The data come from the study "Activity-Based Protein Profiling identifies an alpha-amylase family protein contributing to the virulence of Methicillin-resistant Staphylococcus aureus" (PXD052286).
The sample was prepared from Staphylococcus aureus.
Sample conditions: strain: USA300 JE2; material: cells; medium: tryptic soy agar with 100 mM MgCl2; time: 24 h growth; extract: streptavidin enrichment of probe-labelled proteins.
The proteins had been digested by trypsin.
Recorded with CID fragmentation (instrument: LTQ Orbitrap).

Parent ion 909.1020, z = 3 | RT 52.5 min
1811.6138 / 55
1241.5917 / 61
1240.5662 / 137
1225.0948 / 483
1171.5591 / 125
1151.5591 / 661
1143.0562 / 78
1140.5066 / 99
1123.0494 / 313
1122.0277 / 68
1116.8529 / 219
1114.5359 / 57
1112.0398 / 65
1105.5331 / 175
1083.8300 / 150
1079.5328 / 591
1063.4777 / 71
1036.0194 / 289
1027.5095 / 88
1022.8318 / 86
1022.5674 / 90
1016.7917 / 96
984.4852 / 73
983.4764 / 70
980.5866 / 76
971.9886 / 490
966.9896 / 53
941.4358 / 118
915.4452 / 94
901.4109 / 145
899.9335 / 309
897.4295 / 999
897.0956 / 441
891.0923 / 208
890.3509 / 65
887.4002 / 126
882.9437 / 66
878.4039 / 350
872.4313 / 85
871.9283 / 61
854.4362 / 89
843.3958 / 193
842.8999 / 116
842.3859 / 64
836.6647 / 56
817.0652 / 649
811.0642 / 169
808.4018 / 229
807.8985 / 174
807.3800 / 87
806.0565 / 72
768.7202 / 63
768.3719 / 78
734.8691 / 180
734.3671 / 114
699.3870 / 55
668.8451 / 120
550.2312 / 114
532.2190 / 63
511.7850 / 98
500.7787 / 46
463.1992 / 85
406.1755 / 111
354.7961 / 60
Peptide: EFFGSSQLSQFMDQANPLAELTHK (very high)
PTMs: none | Elemental formula: C121H181N31O39S | Theoretical neutral mass: 2724.2854 Da | Share of listed intensity explained: 52% | Bond coverage: 12 of 23 | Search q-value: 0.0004 | Protein's organism: Staphylococcus aureus
Fragment ions: 406.1755 [b3-H2O], 463.1992 [b4-H2O], 511.7850 [y9++], 550.2312 [b5-H2O], 668.8451 [y12++], 734.3671 [y13++], 734.8691 [y13++ M+1], 807.8985 [y14++], 808.4018 [y14++ M+1], 817.0652 [y22+++], 871.9283 [y15++], 872.4313 [y15++ M+1], 878.4039 [b8-H2O], 915.4452 [y16++], 971.9886 [y17++], 1022.5674 [y9], 1027.5095 [y18-NH3++], 1036.0194 [y18++], 1079.5328 [y19++], 1114.5359 [y20-NH3++], 1123.0494 [y20++], 1143.0562 [y21-NH3++], 1151.5591 [y21++], 1225.0948 [y22++], 1240.5662 [b11-H2O]